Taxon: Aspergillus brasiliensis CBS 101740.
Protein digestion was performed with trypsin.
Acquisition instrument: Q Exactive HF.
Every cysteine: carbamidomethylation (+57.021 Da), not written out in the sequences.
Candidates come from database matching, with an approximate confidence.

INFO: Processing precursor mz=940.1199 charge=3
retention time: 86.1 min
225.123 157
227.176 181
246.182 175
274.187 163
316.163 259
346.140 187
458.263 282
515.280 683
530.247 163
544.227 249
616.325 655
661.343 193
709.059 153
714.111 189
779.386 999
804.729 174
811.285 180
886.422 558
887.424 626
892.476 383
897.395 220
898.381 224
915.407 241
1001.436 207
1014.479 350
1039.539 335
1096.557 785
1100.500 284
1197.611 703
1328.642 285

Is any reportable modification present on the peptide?
No reportable modification.

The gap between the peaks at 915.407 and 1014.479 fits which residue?
Spacing 99.072 -> valine (V), residue mass 99.068.

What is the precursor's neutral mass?
2817.338 Da [(m/z − 1.00728) × 3].

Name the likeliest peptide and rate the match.
ATENQNTGVVFSEIMTGFIYTGPDVK (0.90)

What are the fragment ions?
{"246.18": "y2", "458.26": "y4", "515.28": "y5", "616.33": "y6", "779.39": "y7", "892.48": "y8", "1039.54": "y9", "1096.56": "y10", "1197.61": "y11", "1328.64": "y12", "544.23": "b5", "915.41": "b9", "1014.48": "b10", "897.40": "b9-18", "898.38": "b9-17"}

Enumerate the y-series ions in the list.
y2, y4, y5, y6, y7, y8, y9, y10, y11 and y12.